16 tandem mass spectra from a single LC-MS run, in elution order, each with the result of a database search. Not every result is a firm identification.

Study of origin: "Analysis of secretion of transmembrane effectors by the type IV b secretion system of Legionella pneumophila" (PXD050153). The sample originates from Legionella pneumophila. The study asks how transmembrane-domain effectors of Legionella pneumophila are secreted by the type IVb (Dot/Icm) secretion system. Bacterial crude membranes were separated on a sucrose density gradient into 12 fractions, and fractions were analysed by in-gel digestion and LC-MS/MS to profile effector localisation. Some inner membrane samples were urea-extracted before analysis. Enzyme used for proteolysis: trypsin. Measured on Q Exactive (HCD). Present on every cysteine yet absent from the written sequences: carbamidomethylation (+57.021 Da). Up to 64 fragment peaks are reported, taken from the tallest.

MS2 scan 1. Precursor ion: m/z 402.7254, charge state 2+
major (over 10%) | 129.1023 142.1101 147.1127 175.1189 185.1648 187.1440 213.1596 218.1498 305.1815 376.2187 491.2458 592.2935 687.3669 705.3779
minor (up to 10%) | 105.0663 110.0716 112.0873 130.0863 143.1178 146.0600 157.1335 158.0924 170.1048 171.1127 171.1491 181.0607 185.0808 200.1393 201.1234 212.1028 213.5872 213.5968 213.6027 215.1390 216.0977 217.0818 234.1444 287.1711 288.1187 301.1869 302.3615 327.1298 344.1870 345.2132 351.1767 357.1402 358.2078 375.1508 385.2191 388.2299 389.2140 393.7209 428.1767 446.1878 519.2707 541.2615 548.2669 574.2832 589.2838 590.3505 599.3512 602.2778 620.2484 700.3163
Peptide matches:
1. VLTDASAK | 99%
Elemental formula: C34H61N9O13
Calculated mass: 803.4389 Da
Precursor error: -3.3 ppm
Matched intensity: 74%
Order taken from the database: none
Identified fragments:
147.1127	y1 +K
218.1498	y2 +A
305.1815	y3 +S
376.2187	y4 +A
491.2458	y5 +D
592.2935	y6 +T
705.3779	y7 +L
213.1596	b2 +VL
129.1023	y1-H2O
130.0863	y1-NH3
200.1393	y2-H2O
201.1234	y2-NH3
287.1711	y3-H2O
358.2078	y4-H2O
574.2832	y6-H2O
687.3669	y7-H2O
344.1870	y7-H2O^2
185.1648	a2
393.7209	precursor-H2O^2
187.1440	int LT-CO
215.1390	int LT
217.0818	int TD
288.1187	int TDA
375.1508	int TDAS

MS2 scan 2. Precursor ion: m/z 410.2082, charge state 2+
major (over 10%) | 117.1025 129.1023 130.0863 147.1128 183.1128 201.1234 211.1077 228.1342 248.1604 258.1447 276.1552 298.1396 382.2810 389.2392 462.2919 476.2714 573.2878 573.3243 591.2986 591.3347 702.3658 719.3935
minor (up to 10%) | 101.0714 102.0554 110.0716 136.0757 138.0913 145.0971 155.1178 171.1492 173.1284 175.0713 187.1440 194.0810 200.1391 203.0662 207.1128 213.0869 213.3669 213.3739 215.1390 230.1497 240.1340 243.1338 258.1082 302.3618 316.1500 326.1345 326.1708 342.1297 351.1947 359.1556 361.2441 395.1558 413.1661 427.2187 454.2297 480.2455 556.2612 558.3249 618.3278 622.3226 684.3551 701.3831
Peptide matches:
1. EVDSIEK | 95%
Elemental formula: C34H58N8O15
Calculated mass: 818.4022 Da
Precursor error: -0.4 ppm
Matched intensity: 38%
Order taken from the database: E1-V2
Identified fragments:
147.1128	y1 +K
276.1552	y2 +E
389.2392	y3 +I
476.2714	y4 +S
591.2986	y5 +D
129.1023	y1-H2O
130.0863	y1-NH3
258.1447	y2-H2O
573.2878	y5-H2O
211.1077	b2-H2O
326.1345	b3-H2O
413.1661	b4-H2O
102.0554	a1
201.1234	a2
316.1500	a3

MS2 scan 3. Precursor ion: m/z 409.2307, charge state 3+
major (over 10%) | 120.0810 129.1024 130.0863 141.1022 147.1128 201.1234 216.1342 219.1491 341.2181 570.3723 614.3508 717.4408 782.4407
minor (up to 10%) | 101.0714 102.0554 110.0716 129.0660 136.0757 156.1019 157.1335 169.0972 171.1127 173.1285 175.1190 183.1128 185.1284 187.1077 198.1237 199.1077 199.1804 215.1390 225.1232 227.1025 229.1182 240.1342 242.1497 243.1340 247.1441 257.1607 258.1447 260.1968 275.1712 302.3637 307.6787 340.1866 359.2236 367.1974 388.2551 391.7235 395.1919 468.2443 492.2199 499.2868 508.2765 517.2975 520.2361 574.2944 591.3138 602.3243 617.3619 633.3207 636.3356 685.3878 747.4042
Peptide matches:
1. DISKPAPEIQK | 99%
Elemental formula: C54H92N14O18
Calculated mass: 1224.6714 Da
Precursor error: -0.9 ppm
Matched intensity: 70%
Order taken from the database: D1-I2, S3-K4
Identified fragments:
147.1128	y1 +K
275.1712	y2 +Q
388.2551	y3 +I
517.2975	y4 +E
614.3508	y5 +P
307.6787	y5^2
685.3878	y6 +A
782.4407	y7 +P
391.7235	y7^2
499.2868	y9^2 +SK
229.1182	b2 +DI
129.1024	y1-H2O
130.0863	y1-NH3
257.1607	y2-H2O
258.1447	y2-NH3
201.1234	a2
141.1022	int PA-CO
169.0972	int PA
198.1237	int SK-H2O
199.1077	int PE-CO
215.1390	int EI-CO
216.1342	int SK
225.1232	int EI-H2O
227.1025	int PE
242.1497	int IQ
243.1340	int EI
340.1866	int PEI
395.1919	int PAPE
468.2443	int PEIQ
508.2765	int PAPEI
636.3356	int PAPEIQ
101.0714	Imm-Q
102.0554	Imm-E

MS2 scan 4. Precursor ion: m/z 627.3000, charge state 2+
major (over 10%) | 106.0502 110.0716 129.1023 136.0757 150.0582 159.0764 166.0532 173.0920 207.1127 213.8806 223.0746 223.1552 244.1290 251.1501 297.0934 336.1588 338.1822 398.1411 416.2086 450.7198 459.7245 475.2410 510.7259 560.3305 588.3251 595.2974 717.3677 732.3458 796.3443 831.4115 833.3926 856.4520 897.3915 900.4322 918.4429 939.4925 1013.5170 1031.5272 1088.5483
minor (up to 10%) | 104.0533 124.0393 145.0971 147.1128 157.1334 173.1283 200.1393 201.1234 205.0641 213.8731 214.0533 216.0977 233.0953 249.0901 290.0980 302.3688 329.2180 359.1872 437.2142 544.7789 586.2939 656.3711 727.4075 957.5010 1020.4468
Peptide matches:
1. TAAITGSCVAM[Oxidation]R | 55%
Identified fragments:
796.3443	y7
897.3915	y8 +T
173.0920	b2 +TA
244.1290	b3 +A
475.2410	y4-NH3
732.3458	y7-CH4SO
833.3926	y8-CH4SO
1088.5483	y11-CH4SO
145.0971	a2
104.0533	Imm-M

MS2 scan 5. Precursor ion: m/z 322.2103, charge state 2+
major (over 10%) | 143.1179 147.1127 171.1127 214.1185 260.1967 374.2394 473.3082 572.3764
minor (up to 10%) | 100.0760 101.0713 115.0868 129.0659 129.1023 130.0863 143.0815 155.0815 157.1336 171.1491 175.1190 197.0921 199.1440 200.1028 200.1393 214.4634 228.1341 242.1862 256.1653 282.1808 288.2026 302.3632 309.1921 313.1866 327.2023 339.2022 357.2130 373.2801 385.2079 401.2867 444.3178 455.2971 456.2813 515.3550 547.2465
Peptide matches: no peptide assigned

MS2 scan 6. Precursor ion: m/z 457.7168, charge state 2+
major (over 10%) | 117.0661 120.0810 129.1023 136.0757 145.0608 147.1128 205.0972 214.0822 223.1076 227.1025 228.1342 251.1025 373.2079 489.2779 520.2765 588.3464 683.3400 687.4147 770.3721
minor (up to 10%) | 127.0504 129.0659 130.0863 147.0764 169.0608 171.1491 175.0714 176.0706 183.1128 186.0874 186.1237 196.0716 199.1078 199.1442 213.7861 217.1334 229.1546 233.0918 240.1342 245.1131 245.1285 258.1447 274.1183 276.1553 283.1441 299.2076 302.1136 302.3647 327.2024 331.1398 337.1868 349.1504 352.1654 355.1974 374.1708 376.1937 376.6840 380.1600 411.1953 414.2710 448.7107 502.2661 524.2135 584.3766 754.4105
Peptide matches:
1. GSSYFPEK | 98%
Elemental formula: C42H59N9O14
Calculated mass: 913.4181 Da
Precursor error: +1.0 ppm
Matched intensity: 68%
Order taken from the database: G1-S2
Identified fragments:
147.1128	y1 +K
276.1553	y2 +E
373.2079	y3 +P
520.2765	y4 +F
683.3400	y5 +Y
770.3721	y6 +S
145.0608	b2 +GS
129.1023	y1-H2O
130.0863	y1-NH3
258.1447	y2-H2O
355.1974	y3-H2O
502.2661	y4-H2O
376.6840	y6-H2O^2
127.0504	b2-H2O
214.0822	b3-H2O
524.2135	b5-H2O
117.0661	a2
448.7107	precursor-H2O^2
147.0764	int SS-CO
175.0714	int SS
199.1078	int PE-CO
217.1334	int FP-CO
223.1076	int SY-CO
227.1025	int PE
233.0918	int SY-H2O
245.1285	int FP
251.1025	int SY
374.1708	int FPE
120.0810	Imm-F
136.0757	Imm-Y

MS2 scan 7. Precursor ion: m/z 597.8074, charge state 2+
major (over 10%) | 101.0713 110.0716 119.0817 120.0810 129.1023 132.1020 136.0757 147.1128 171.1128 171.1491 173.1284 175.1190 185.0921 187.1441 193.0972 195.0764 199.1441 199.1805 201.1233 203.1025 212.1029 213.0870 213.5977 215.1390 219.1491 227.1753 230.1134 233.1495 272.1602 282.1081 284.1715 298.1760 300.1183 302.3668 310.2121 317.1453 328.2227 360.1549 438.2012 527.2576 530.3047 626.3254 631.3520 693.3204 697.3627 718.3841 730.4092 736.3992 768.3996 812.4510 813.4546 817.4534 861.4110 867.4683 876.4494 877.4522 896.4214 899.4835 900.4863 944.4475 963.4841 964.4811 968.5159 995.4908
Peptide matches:
1. ETFVSTVQQR | 85%
Elemental formula: C51H83N15O18
Calculated mass: 1193.6041 Da
Precursor error: -3.2 ppm
Matched intensity: 15%
Order taken from the database: E1-F3, V7-Q9
Identified fragments:
175.1190	y1 +R
530.3047	y4 +VQQ
631.3520	y5 +T
718.3841	y6 +S
817.4534	y7 +V
213.0870	b2-H2O
360.1549	b3-H2O
203.1025	a2
101.0713	Imm-Q
120.0810	Imm-F

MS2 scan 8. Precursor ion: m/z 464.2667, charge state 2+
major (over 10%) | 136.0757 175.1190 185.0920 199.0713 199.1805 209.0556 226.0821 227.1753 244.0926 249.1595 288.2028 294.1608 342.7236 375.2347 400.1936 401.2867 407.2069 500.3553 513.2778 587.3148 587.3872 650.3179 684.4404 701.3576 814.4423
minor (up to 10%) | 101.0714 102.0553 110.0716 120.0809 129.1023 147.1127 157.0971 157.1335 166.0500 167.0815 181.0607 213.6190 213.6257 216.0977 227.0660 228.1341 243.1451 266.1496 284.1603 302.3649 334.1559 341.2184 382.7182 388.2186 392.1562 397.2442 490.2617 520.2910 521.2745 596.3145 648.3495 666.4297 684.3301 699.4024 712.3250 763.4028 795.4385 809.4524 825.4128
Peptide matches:
1. ILNPDLSR | 95%
Elemental formula: C40H70N12O13
Calculated mass: 926.5185 Da
Precursor error: +0.3 ppm
Matched intensity: 31%
Order taken from the database: L6-S7
Identified fragments:
175.1190	y1 +R
375.2347	y3 +LS
490.2617	y4 +D
587.3148	y5 +P
294.1608	y5^2
701.3576	y6 +N
814.4423	y7 +L
227.1753	b2 +IL
341.2184	b3 +N
684.3301	y6-NH3
199.1805	a2

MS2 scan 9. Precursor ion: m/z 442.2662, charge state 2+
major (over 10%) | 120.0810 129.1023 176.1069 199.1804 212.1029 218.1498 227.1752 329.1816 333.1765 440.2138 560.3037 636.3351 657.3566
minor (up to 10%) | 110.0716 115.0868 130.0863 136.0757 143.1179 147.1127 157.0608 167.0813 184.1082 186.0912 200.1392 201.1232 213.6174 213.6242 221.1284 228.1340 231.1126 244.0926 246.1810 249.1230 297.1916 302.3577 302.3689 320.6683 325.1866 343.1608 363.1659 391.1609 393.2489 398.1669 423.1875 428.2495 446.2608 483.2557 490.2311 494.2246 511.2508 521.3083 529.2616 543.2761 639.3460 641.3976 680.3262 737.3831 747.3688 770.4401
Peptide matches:
1. IIPNIDAK | 99%
Elemental formula: C40H70N10O12
Calculated mass: 882.5175 Da
Precursor error: +0.4 ppm
Matched intensity: 72%
Order taken from the database: none
Identified fragments:
147.1127	y1 +K
218.1498	y2 +A
333.1765	y3 +D
446.2608	y4 +I
560.3037	y5 +N
657.3566	y6 +P
329.1816	y6^2
770.4401	y7 +I
227.1752	b2 +II
129.1023	y1-H2O
130.0863	y1-NH3
200.1392	y2-H2O
201.1232	y2-NH3
428.2495	y4-H2O
543.2761	y5-NH3
639.3460	y6-H2O
320.6683	y6-NH3^2
199.1804	a2
184.1082	int PN-CO
212.1029	int PN
228.1340	int NI
325.1866	int IPN
343.1608	int NID
440.2138	int PNID
511.2508	int PNIDA
Further peaks fit a co-eluting peptide: FTDGAFVK (2+), giving y2 246.1810, b2 249.1230, y3 393.2489, y5 521.3083, y6 636.3351, y7 737.3831

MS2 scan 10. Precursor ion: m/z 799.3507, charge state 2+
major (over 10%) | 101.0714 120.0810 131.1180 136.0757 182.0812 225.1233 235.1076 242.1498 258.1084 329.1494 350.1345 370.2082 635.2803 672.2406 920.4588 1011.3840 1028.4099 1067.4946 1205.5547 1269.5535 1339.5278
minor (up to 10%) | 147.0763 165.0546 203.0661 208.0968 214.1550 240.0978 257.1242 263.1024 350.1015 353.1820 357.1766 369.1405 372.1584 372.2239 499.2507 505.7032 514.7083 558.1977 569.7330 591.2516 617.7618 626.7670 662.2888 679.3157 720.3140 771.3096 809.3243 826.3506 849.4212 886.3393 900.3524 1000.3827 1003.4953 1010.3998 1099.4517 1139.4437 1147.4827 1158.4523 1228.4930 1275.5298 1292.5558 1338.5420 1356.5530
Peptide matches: unknown

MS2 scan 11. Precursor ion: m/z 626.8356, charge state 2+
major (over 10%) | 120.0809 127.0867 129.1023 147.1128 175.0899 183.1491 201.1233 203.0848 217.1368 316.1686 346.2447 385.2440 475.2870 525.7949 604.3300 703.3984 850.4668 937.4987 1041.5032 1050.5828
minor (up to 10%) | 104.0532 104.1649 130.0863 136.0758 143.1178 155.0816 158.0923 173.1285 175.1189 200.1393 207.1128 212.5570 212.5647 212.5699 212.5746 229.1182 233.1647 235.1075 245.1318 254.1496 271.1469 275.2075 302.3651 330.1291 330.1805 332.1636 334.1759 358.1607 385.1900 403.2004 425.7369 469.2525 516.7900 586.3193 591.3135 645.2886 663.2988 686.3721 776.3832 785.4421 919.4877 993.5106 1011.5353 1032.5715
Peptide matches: none found

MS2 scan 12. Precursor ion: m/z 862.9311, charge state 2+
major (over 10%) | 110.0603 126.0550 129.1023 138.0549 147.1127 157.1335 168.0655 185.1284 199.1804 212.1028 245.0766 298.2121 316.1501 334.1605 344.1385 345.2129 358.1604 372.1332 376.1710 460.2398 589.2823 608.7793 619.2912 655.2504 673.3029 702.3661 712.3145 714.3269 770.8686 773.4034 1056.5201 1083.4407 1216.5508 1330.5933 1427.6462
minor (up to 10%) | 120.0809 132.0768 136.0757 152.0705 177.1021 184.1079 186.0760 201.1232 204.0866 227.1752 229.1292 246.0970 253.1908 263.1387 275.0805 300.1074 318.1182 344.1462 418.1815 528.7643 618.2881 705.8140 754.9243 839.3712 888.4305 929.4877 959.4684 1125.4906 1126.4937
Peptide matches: not identified

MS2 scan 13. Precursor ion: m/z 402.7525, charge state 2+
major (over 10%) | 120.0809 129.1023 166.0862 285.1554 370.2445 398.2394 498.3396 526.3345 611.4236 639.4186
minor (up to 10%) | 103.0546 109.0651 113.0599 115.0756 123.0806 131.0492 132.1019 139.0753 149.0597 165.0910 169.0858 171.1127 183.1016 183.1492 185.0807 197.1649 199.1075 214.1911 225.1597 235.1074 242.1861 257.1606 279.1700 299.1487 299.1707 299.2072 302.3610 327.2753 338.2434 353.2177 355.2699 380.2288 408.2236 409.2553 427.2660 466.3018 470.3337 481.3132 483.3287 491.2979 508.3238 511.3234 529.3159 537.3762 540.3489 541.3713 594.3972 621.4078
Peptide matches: no reliable match

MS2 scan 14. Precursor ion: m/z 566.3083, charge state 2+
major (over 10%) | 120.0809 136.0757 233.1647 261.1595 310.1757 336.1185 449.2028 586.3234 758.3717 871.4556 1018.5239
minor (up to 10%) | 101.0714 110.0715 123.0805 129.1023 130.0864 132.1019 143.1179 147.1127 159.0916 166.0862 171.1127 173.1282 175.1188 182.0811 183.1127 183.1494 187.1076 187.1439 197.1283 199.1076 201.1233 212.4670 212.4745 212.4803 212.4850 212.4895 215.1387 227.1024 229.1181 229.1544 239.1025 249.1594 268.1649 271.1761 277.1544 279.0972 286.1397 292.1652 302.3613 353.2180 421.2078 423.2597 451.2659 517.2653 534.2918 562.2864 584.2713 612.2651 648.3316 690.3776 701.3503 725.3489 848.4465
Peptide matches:
1. LFIGDYLYK | 99%
Elemental formula: C57H82N10O14
Calculated mass: 1130.6012 Da
Precursor error: +0.8 ppm
Matched intensity: 74%
Order taken from the database: none
Identified fragments:
147.1127	y1 +K
310.1757	y2 +Y
423.2597	y3 +L
586.3234	y4 +Y
701.3503	y5 +D
758.3717	y6 +G
871.4556	y7 +I
1018.5239	y8 +F
261.1595	b2 +LF
129.1023	y1-H2O
130.0864	y1-NH3
292.1652	y2-H2O
233.1647	a2
143.1179	int IG-CO
171.1127	int IG
249.1594	int YL-CO
277.1544	int YL
279.0972	int DY
286.1397	int IGD
336.1185	int GDY
449.2028	int IGDY
120.0809	Imm-F
136.0757	Imm-Y

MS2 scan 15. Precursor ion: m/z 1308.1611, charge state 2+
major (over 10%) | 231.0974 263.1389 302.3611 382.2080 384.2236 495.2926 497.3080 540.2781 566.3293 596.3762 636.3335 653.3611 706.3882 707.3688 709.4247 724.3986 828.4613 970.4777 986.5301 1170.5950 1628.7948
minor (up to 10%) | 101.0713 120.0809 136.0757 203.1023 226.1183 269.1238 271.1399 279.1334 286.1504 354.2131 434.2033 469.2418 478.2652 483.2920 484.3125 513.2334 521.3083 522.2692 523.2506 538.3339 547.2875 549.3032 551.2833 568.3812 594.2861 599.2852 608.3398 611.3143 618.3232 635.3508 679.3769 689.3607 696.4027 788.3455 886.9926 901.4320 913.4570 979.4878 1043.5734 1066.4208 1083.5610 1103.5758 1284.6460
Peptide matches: not identified

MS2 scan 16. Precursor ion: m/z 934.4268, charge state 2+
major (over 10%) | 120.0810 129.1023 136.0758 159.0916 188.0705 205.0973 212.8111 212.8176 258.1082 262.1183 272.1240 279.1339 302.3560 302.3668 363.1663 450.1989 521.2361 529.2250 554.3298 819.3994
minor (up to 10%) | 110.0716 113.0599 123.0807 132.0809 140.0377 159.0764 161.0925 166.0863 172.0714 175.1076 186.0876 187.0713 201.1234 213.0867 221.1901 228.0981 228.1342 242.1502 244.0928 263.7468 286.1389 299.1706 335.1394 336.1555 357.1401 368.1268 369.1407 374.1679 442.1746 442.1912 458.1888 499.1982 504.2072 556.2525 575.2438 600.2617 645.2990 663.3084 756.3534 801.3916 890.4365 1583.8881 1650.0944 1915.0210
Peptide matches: unassigned